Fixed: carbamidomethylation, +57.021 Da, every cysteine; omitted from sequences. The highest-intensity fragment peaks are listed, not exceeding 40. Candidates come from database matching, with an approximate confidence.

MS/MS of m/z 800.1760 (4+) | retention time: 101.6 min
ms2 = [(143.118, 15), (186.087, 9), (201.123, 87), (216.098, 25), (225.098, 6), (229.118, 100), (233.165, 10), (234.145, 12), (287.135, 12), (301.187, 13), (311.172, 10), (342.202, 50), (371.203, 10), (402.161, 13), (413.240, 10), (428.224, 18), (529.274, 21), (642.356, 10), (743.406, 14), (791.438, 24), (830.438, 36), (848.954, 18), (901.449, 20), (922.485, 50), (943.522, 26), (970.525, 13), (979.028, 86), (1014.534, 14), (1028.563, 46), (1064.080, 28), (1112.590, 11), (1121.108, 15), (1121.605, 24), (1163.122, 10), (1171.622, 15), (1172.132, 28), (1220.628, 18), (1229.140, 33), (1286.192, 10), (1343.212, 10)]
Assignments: no ion series assigned
Top candidate: none found
Precursor neutral mass: 3196.675 Da

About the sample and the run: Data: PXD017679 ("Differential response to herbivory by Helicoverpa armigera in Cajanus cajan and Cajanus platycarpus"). Organism(s): Cajanus cajan. Conditions of this sample: material: leaf. Proteolysis: trypsin. Instrument for these spectra: Q Exactive HF.